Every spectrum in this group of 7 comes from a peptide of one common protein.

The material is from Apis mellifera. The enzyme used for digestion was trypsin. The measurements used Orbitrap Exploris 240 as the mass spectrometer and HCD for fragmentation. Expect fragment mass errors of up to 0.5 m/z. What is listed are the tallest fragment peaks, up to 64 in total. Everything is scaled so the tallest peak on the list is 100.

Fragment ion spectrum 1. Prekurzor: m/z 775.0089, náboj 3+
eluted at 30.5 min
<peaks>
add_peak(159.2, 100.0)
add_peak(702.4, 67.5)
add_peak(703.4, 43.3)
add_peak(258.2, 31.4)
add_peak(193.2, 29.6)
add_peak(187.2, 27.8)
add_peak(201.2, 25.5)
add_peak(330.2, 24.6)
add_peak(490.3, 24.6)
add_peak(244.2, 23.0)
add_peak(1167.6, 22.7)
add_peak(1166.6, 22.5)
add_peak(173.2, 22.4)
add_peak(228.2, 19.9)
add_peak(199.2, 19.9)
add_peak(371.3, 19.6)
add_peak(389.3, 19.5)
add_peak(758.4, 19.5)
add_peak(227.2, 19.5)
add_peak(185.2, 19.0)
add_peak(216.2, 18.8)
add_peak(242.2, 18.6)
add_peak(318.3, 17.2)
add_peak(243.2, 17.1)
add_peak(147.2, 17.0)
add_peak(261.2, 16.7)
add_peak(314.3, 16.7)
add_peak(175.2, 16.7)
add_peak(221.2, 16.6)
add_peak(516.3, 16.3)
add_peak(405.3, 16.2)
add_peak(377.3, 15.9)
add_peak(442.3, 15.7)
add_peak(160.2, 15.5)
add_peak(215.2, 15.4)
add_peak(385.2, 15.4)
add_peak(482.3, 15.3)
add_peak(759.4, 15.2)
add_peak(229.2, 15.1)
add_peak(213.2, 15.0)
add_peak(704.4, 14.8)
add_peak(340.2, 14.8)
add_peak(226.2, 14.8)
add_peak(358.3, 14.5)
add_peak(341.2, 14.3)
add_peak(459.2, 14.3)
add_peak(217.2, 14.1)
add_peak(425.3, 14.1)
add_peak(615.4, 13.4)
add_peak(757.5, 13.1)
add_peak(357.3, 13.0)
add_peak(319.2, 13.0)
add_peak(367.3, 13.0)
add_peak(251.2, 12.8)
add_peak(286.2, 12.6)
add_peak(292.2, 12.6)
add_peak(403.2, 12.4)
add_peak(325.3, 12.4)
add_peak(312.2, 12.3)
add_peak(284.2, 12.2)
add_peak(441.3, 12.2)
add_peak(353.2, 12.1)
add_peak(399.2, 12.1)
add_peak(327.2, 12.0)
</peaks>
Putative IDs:
1) NENTGADGIWVGYEDPDTAGNK, 0.99
Peak identities:
immonium W 159.2
y7 702.4
a3 330.2
y5 490.3
b2 244.2
y11 1166.6
y4-H2O 371.3
y4 389.3
a2 216.2
y3 318.3
y1 147.2
y2 261.2
b5 516.3
b3-H2O 340.2
b2-H2O 226.2
b3 358.3
b4 459.2
b4-H2O 441.3

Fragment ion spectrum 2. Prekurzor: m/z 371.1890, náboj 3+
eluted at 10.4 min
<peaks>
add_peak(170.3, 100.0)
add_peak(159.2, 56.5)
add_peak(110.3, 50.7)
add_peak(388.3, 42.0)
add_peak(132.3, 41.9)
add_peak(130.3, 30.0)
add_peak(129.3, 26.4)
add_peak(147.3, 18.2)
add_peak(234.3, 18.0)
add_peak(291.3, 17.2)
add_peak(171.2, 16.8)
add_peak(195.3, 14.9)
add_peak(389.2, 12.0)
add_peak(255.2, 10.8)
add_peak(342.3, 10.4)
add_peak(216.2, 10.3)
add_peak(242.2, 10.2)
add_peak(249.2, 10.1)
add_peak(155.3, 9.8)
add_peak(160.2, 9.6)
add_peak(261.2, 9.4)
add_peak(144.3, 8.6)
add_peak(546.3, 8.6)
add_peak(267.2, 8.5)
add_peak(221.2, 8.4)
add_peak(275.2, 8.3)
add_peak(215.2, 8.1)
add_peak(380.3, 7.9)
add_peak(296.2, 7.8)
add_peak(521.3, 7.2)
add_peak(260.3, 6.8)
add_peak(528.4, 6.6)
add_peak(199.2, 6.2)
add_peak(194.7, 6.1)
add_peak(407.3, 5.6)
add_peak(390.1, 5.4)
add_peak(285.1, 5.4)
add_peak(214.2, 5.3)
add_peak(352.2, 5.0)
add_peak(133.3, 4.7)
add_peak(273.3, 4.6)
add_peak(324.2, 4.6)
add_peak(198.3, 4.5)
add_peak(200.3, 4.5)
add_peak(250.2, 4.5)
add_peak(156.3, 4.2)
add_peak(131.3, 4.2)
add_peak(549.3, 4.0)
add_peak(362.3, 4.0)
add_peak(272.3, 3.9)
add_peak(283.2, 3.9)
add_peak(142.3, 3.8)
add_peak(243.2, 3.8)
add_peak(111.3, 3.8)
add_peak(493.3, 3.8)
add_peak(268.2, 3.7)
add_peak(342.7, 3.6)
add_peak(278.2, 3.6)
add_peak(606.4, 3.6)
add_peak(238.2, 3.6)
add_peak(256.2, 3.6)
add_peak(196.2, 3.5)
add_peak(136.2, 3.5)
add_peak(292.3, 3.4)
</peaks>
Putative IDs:
1) WLEHGTPGSK, 0.98
Peak identities:
immonium W 159.2
immonium H 110.3
y4 388.3
y1 147.3
y2 234.3
y3 291.3
y4 13C 389.2
y7++ 342.3
y2-H2O 216.2
y6 546.3
y3-H2O 273.3
a2 272.3

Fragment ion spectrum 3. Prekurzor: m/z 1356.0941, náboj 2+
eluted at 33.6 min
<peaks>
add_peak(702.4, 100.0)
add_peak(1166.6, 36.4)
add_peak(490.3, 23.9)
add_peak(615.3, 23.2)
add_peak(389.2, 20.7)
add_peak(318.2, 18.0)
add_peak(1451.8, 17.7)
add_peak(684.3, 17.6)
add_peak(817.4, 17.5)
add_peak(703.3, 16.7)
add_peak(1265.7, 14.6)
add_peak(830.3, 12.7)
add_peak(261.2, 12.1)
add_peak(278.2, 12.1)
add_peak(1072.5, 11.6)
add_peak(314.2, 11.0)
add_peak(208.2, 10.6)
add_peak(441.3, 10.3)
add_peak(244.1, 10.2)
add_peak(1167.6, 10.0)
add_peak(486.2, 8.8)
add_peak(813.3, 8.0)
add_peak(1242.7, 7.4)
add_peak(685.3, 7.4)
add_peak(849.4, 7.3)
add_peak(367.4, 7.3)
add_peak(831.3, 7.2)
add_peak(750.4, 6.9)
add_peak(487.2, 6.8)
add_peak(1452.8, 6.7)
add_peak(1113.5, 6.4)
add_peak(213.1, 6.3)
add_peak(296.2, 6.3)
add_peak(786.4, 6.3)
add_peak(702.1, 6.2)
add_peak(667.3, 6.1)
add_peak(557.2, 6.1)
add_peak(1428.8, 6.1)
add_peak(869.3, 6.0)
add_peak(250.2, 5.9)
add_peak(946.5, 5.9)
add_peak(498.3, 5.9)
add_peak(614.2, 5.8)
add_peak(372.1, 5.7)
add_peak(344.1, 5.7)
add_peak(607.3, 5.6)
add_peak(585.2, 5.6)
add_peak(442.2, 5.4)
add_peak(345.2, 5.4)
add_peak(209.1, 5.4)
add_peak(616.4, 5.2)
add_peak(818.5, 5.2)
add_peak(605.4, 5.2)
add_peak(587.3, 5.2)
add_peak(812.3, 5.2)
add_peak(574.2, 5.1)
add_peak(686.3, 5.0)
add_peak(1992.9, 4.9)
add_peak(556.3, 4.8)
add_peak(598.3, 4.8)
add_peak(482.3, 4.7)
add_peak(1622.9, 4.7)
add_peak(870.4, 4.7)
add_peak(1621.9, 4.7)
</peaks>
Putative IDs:
1) QPYNENTGADGIWVGYEDPDTAGNK, 0.99
Peak identities:
y7 702.4
y11 1166.6
y5 490.3
b5-NH3 615.3
y4 or b3 389.2
y3 318.2
y13 1451.8
y8 817.4
y7 13C 703.3
y12 1265.7
b7-NH3 830.3
y2 261.2
b10-H2O 1072.5
b2-H2O 208.2
y2-NH3 244.1
y11 13C 1167.6
b4-NH3 486.2
b12-H2O 1242.7
b7-NH3 13C 831.3
y13 13C 1452.8
b13-H2O 1428.8
y9 946.5
b5-H2O 614.2
b3-NH3 372.1
b5-NH3 13C 616.4
y8 13C 818.5
y6 605.4
y6-H2O 587.3
b18-NH3 1992.9
y15 13C 1622.9
y15 1621.9

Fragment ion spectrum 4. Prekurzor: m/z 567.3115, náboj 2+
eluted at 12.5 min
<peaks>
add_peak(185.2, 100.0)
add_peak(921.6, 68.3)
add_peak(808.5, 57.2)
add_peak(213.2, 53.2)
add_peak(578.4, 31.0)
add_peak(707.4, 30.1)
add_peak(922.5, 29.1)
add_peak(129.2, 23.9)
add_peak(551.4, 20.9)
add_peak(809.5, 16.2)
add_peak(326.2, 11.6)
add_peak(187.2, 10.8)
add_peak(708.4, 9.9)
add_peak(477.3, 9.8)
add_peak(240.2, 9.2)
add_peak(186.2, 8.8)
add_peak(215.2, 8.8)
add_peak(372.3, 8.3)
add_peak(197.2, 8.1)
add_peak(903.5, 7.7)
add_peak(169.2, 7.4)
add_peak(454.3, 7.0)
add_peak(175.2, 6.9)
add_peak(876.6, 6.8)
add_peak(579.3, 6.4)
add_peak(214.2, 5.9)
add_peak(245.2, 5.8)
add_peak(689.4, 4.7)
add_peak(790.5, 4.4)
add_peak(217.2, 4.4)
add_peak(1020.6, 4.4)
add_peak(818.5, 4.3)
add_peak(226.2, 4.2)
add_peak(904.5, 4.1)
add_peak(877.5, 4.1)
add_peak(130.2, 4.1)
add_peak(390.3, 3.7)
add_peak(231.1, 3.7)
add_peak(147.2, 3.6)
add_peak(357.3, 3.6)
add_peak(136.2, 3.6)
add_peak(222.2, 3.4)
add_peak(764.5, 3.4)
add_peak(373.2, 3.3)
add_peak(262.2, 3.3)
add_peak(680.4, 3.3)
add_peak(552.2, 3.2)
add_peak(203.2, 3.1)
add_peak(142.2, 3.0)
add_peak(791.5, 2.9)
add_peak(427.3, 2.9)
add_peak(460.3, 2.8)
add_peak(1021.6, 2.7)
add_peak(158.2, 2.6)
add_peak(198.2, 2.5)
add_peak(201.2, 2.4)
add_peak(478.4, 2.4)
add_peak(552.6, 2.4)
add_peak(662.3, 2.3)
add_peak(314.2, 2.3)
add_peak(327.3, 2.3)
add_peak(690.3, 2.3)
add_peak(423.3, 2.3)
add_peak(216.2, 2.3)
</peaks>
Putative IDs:
1) LVLTETSQSR, 0.99
Peak identities:
a2 185.2
y8 921.6
y7 808.5
b2 213.2
y5 578.4
y6 707.4
y8 13C 922.5
y7 13C 809.5
b3 326.2
y6 13C 708.4
y4 477.3
y3-H2O 372.3
y8-H2O 903.5
y1 175.2
y5 13C 579.3
y2-NH3 245.2
y6-H2O 689.4
y7-H2O 790.5
y9 1020.6
y3 390.3
y2 262.2
b4 427.3
y4-NH3 460.3
y9 13C 1021.6
y1-NH3 158.2
y4 13C 478.4
y6-H2O 13C 690.3

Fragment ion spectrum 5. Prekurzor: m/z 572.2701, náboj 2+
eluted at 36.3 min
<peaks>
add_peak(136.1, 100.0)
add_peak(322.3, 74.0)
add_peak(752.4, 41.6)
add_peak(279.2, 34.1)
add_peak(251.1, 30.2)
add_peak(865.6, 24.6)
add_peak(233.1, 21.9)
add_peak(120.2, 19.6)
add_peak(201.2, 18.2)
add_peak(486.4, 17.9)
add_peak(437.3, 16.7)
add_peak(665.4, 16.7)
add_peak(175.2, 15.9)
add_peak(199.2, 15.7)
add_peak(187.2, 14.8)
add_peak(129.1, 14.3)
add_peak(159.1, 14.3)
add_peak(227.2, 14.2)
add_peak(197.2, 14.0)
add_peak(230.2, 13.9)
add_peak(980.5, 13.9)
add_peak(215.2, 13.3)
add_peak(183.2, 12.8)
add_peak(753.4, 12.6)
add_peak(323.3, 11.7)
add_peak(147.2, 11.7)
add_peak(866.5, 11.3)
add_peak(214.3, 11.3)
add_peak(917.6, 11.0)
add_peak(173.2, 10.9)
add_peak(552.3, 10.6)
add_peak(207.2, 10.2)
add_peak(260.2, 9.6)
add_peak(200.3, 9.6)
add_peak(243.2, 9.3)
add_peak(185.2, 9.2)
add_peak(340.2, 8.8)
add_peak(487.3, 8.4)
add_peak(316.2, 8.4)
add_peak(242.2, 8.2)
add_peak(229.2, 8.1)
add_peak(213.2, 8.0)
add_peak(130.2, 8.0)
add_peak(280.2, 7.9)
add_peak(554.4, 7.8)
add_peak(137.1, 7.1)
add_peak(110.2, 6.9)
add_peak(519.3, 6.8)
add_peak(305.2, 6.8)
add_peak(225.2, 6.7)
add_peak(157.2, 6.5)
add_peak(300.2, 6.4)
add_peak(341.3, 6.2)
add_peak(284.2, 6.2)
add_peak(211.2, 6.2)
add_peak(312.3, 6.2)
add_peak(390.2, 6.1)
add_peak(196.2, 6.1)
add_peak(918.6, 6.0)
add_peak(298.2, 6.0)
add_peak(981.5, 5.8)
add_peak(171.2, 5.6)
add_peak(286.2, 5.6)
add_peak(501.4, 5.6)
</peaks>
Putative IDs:
1) YDLSLDDFR, 0.99
Peak identities:
y2 322.3
y6 752.4
b2 279.2
a2 251.1
y7 865.6
immonium F 120.2
y3 437.3
y5 665.4
y1 175.2
y8 980.5
y6 13C 753.4
y7 13C 866.5
y4 552.3
y2-NH3 305.2
y1-H2O 157.2
y8 13C 981.5

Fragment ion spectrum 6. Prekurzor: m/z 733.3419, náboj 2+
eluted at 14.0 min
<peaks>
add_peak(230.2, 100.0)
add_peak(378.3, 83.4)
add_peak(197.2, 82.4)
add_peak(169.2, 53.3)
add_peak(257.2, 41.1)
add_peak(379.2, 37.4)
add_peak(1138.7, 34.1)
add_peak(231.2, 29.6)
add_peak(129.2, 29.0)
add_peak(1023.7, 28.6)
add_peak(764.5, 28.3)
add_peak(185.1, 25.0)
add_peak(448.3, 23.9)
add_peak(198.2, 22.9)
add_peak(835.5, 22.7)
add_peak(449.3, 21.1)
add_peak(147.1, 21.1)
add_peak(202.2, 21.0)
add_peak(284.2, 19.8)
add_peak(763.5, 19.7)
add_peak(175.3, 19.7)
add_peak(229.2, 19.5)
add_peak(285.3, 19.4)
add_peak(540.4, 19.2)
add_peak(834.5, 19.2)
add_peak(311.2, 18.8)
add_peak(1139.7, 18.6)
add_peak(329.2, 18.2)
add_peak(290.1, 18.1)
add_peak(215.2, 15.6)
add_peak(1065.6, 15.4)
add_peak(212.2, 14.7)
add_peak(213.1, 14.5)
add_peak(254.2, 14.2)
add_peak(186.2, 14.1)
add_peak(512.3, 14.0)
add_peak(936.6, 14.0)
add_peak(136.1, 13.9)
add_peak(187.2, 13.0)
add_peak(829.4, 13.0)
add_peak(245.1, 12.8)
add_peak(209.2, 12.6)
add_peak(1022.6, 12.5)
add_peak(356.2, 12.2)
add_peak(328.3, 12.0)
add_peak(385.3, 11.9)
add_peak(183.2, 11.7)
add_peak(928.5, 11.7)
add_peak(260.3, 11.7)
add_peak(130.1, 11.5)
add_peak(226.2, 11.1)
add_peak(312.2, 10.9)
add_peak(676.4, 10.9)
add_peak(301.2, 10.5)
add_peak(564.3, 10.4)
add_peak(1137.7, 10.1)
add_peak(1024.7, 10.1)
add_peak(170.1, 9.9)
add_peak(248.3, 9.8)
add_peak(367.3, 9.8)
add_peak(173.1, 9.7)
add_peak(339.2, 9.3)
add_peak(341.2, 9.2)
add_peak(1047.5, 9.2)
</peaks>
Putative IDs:
1) DNVDSTASIDSVSR, 0.99
Peak identities:
b2 230.2
y4 448.3
a2 202.2
y7 763.5
y1 175.3
y8 834.5
b3-H2O 311.2
b3 329.2
b2-H2O 212.2
y10 1022.6
y6 676.4
a3 301.2
y11 1137.7

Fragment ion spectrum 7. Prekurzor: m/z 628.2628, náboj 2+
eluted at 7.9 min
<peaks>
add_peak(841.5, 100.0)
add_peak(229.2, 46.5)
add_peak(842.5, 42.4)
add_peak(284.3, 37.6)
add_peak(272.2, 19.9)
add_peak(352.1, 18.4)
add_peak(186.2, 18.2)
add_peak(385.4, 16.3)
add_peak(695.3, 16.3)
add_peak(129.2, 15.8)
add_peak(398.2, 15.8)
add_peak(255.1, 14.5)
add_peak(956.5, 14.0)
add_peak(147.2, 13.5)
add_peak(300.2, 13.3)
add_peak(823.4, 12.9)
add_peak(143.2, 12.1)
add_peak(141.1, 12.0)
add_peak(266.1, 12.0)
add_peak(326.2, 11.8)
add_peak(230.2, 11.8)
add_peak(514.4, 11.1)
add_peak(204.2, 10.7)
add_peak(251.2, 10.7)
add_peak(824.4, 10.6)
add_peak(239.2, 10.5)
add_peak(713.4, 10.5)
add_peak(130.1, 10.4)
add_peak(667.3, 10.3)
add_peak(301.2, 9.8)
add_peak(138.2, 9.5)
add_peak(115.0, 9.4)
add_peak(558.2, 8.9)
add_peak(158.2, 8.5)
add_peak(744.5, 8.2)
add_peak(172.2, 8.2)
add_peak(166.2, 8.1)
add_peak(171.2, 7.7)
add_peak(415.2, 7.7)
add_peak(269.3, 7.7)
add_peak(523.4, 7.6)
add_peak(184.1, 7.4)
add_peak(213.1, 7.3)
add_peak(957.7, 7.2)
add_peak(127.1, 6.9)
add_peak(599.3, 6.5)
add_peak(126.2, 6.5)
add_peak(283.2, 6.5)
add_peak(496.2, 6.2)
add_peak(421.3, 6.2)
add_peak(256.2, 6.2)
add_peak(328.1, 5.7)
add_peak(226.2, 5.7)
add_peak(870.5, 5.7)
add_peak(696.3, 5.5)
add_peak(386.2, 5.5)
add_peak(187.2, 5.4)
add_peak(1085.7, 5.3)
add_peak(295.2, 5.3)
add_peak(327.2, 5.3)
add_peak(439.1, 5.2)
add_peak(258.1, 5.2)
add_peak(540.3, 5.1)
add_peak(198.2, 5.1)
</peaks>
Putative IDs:
1) GGNADPDDETHK, 0.99
Peak identities:
y7 841.5
b3 229.2
y7 13C 842.5
y2 284.3
a4 272.2
y3 385.4
y1-H2O 129.2
b5-NH3 398.2
y8 956.5
y1 147.2
b4 300.2
y7-H2O 823.4
y4 514.4
b2 115.0
y6 744.5
b5 415.2
y8 13C 957.7
a7 599.3
b4-NH3 283.2
y4-H2O 496.2
y7++ 421.3
y3 13C 386.2

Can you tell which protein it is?
Chitinase-like protein EN03 isoform X1 (LOC413324, A0A7M7IRR6).

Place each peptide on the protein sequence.
GGNADPDDETHK (114-125), LVLTETSQSR (127-136), DNVDSTASIDSVSR (278-291), WLEHGTPGSK (293-302), QPYNENTGADGIWVGYEDPDTAGNK (379-403), NENTGADGIWVGYEDPDTAGNK (382-403), YDLSLDDFR (418-426).

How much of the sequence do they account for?
80 of 444 residues covered (18%).